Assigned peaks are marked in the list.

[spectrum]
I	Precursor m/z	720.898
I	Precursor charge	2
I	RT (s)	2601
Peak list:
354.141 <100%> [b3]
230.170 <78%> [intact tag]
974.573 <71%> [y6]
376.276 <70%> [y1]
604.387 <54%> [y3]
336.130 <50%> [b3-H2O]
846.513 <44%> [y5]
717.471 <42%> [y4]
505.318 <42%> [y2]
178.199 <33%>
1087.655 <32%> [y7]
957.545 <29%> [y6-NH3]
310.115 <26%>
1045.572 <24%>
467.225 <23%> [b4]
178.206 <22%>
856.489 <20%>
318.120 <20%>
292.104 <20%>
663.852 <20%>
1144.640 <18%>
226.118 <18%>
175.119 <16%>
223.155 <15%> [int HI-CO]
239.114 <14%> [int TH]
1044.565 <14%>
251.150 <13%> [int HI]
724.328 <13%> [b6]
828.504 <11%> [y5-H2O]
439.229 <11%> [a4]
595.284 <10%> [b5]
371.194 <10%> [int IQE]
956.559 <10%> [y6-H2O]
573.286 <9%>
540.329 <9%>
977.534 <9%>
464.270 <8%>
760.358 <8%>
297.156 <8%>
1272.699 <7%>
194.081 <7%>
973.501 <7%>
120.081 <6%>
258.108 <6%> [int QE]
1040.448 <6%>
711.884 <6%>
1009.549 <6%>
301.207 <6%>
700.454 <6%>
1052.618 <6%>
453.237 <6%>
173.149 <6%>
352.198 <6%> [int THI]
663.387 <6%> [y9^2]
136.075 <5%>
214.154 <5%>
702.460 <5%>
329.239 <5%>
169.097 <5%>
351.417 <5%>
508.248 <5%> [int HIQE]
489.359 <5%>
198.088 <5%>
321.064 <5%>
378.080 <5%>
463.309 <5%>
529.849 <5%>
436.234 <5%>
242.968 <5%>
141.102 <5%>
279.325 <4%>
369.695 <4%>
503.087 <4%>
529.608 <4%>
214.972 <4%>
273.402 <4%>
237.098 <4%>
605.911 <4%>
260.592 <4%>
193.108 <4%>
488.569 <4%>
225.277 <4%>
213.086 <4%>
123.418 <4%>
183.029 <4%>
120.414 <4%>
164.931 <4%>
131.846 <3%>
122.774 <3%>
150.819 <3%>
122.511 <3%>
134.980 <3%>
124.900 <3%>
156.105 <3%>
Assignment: DTHIQEIVEK[TMT6plex]
Confidence: 0.99
Not ruled out: n/a
Modifications: a TMT 6/10/11-plex tag on K10
Formula: C60[13C]4H106N15[15N]O21
Theoretical neutral mass: 1439.7823 Da
Backbone bonds with an ion: 8 of 9
Protein match: Nicotinamide/nicotinic acid mononucleotide adenylyltransferase 3 (Nmnat3, Q99JR6)
Protein positions: 149-158
Species: Mus musculus
Order not shown by the fragments: T2-H3

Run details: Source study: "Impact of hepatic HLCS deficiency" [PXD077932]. organism=Mus musculus. The sample: run type: fraction series; material: liver; genotype: Hlcs floxed; time: 24 h fasted; tmt mix: eGFP-injected control and iCre-injected Hlcs liver knockout; fraction: 6. Protease for the digest: trypsin. Instrument used: Orbitrap Fusion Lumos. Fragmentation used: HCD.